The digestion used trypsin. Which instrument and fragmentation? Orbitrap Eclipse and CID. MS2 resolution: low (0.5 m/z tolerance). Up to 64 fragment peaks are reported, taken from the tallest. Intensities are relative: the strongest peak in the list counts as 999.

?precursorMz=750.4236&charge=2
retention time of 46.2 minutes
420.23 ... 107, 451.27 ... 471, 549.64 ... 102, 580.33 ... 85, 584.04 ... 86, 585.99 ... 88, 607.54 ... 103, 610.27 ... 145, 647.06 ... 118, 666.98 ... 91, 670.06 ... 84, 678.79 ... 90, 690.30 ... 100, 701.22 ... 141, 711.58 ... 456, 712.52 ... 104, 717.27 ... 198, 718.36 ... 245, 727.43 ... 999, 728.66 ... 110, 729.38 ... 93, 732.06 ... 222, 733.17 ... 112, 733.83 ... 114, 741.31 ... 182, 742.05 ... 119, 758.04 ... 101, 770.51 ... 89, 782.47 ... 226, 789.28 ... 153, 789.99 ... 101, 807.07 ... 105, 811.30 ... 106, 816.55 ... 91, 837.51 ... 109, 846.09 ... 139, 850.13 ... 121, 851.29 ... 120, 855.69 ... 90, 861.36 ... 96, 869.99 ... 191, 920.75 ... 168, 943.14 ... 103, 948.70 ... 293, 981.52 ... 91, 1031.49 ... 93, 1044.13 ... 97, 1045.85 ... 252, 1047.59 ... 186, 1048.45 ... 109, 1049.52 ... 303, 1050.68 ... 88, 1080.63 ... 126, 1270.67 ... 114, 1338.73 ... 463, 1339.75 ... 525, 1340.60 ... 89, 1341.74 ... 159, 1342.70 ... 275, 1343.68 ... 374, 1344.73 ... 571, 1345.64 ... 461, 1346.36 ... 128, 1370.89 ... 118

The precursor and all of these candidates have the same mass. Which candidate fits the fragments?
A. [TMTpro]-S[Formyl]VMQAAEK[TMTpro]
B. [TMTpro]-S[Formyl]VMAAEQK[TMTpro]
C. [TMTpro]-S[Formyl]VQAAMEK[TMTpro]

Candidate C. Totals of matched b and y ions: 8 for A, 6 for B and 12 for C.

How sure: strong
What each peak is: [(451.27, "y1"), (580.33, "y2"), (711.58, "y3"), (782.47, "y4"), (981.52, "y6"), (1080.63, "y7"), (420.23, "b1"), (718.36, "b4"), (1049.52, "b7"), (1031.49, "b7-18"), (741.31, "parent-18^2+"), (712.52, "y3 13C"), (1050.68, "b7 13C")]